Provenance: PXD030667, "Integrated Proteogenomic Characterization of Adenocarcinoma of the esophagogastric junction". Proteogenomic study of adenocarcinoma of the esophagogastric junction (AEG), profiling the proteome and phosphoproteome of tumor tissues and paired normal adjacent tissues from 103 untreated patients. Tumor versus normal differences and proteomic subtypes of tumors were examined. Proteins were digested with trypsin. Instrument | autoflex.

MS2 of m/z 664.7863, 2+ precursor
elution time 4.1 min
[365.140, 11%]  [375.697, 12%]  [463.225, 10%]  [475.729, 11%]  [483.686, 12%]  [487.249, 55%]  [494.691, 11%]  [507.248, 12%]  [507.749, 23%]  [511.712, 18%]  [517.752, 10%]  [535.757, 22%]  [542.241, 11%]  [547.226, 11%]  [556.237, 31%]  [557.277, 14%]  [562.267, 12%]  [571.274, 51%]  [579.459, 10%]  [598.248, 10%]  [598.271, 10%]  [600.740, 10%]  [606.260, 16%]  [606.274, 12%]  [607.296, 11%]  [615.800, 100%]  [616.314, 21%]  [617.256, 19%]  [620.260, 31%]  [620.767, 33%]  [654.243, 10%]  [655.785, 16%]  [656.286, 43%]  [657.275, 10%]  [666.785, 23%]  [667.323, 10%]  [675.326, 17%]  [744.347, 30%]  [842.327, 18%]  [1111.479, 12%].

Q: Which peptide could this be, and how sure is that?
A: {"KSHHANS(ph)PTAGAA": "fairly high"}

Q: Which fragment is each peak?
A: 615.80 (parent-H3PO4++) | 487.25 (y6) | 571.27 (b12-H3PO4++) | 656.29 (parent-NH3++) | 620.77 (b12++ isotope) | 556.24 (b10++) | 620.26 (b12++) | 744.35 (b7-H3PO4) | 535.76 (b11-H3PO4++) | 842.33 (b7) | 511.71 (b9-H2O++) | 675.33 (b6) | 655.79 (parent-H2O++) | 507.25 (b10-H3PO4++) | 1111.48 (b10) | 547.23 (b10-H2O++) | 600.74 (y12++) | 654.24 (y7)